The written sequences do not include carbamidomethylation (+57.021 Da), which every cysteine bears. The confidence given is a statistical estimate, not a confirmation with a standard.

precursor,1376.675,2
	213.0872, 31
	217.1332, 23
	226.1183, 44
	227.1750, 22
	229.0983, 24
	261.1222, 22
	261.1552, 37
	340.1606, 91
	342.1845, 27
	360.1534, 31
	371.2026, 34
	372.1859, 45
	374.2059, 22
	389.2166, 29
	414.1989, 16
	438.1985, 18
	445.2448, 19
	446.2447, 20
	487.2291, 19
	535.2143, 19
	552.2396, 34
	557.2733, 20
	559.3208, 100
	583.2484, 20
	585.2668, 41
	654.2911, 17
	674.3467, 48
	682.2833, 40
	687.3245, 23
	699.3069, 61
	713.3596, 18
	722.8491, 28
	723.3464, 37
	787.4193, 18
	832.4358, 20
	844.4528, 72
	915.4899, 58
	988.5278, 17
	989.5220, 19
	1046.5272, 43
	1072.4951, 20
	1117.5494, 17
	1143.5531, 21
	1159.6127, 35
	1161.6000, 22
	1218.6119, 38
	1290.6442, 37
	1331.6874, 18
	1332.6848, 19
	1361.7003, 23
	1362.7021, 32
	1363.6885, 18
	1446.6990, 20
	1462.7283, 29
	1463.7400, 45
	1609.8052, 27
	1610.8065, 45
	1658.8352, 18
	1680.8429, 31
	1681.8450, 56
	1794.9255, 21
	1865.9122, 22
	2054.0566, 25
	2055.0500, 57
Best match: FPDPGANPYLAFTAMLMAGLDGIQNK
Assignment confidence: 99%
Modifications: none
Elemental formula: C125H190N30O36S2
Monoisotopic mass: 2751.3400 Da
Intensity explained: 71%
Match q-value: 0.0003
Observed mass: 2751.335 Da
Stretches of unproven order: F1-D3, P4-A6, P8-L10, F12-T13, G22-I23, N25-K26
Peak identities: 261.16 is y2; 389.22 is y3; 559.32 is y5; 674.35 is y6; 787.42 is y7; 844.45 is y8; 915.49 is y9; 1046.53 is y10; 1159.61 is y11; 1290.64 is y12; 1361.70 is y13; 1609.81 is y15; 1680.84 is y16; 2054.06 is y19; 360.15 is b3; 585.27 is b6; 699.31 is b7; 1072.50 is b10; 1143.55 is b11; 371.20 is y3-H2O; 372.19 is y3-NH3; 723.35 is y14-NH3 2+; 682.28 is b7-NH3; 217.13 is a2; 557.27 is a6; 213.09 is PD internal; 226.12 is PGA internal; 261.12 is PY internal; 340.16 is PGAN internal; 374.21 is PYL internal; 414.20 is DGIQ internal; 438.20 is PDPGA internal; 445.24 is PYLA internal; 552.24 is PDPGAN internal; 1362.70 is y13 isotope; 1610.81 is y15 isotope; 1681.85 is y16 isotope; 2055.05 is y19 isotope

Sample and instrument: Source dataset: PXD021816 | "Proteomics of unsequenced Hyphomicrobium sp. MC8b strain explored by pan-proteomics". Biological source: Hyphomicrobium sp. MC8b. Experimental condition: strain: MC8b; material: cells; medium: mineral minimal medium; time: exponential phase; genome: PRJEB40967. The proteins underwent trypsin digestion. What were the spectra measured on? Q Exactive HF.